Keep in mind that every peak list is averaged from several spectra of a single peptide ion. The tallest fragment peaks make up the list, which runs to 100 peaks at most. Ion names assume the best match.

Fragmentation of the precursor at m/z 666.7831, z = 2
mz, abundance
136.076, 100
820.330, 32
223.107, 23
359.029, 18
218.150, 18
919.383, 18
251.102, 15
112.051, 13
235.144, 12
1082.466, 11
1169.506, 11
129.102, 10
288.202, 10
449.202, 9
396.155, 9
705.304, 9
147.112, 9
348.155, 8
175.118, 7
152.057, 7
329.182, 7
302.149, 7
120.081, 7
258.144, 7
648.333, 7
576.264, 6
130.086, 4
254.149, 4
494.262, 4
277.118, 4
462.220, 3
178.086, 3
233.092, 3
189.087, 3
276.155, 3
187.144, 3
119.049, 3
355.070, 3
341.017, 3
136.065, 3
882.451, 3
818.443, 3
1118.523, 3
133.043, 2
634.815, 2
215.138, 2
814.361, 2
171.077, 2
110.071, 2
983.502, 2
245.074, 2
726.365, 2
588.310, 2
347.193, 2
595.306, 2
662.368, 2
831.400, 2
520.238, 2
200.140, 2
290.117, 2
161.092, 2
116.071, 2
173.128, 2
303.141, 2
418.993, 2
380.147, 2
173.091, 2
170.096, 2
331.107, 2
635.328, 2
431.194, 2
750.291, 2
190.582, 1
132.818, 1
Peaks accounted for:
129.102: y1-H2O
130.086: y1-NH3
136.076: immonium Y
147.112: y1
223.107: a2
233.092: b2-H2O
245.074: int(DE)
251.102: b2
258.144: y2-H2O
276.155: y2
396.155: b3-H2O
462.220: y4
576.264: y5
705.304: y6
820.330: y7
1082.466: y9
1169.506: y10
Likeliest peptide: YSYVDENGET(fo)K [almost certain, 99%]
Formula: C57H81N13O24
Monoisotopic mass: 1331.5517 Da
Backbone bonds with an ion: 8 of 10
Protein: DNA-binding protein H-NS (hns, P0ACF8)
Position in protein: 97-107
Taxon: Escherichia coli
Residues whose order the peaks leave open: Y3-V4, G8-E9

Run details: organism=Escherichia coli. Fragmentation by HCD.